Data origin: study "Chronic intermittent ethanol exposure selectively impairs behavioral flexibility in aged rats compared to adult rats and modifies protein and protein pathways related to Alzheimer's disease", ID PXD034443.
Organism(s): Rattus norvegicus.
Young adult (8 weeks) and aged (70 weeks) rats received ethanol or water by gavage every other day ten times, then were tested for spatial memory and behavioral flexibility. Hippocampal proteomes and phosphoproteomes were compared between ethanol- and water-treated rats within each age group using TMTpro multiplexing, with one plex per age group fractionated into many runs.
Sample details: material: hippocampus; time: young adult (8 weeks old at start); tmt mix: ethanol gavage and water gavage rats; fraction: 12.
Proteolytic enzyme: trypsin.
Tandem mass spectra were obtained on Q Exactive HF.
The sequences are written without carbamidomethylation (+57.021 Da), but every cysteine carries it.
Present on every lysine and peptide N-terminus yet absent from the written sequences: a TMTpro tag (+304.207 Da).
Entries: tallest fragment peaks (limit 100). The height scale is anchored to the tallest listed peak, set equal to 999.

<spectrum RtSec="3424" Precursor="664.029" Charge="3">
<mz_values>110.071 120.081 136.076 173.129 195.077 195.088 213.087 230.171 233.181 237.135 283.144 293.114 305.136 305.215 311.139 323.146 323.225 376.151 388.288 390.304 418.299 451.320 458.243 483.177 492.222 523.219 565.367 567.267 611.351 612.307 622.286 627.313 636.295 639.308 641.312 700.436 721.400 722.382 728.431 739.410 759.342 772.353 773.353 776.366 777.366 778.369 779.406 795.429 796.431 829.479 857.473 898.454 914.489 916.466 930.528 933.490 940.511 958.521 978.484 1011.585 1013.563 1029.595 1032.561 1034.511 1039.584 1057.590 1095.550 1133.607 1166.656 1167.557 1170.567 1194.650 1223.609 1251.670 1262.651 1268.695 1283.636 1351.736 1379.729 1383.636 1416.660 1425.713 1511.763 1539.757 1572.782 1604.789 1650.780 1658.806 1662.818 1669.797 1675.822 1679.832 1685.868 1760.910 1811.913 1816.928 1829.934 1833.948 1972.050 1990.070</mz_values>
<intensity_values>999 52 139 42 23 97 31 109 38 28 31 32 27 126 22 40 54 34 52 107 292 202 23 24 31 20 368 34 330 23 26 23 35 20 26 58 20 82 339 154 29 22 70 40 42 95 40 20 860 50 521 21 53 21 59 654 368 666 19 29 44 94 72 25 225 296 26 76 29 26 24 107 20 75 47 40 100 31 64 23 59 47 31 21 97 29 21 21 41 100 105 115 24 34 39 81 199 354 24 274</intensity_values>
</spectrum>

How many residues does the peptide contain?
Length: 11 residues.

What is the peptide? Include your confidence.
IFYETVHGQCK, 0.99

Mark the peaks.
110.071 is H immonium | 120.081 is F immonium | 136.076 is Y immonium | 195.088 is int. HG | 237.135 is int. VH | 283.144 is int. FY-CO | 293.114 is int. YE | 305.215 is intact tag | 311.139 is int. FY | 323.146 is int. HGQ | 390.304 is a1 | 418.299 is b1 | 451.320 is y1 | 483.177 is int. HGQC | 565.367 is b2 | 611.351 is y2 | 700.436 is a3 | 721.400 is y3-H2O | 722.382 is y3-NH3 | 728.431 is b3 | 739.410 is y3 | 779.406 is y4-NH3 | 796.431 is y4 | 829.479 is a4 | 857.473 is b4 | 916.466 is y5-NH3 | 930.528 is a5 | 933.490 is y5 | 940.511 is b5-H2O | 958.521 is b5 | 1029.595 is a6 | 1032.561 is y6 | 1039.584 is b6-H2O | 1057.590 is b6 | 1133.607 is y7 | 1166.656 is a7 | 1194.650 is b7 | 1251.670 is b8 | 1262.651 is y8 | 1351.736 is a9 | 1379.729 is b9 | 1425.713 is y9 | 1511.763 is a10 | 1539.757 is b10 | 1572.782 is y10 | 1990.070 is prec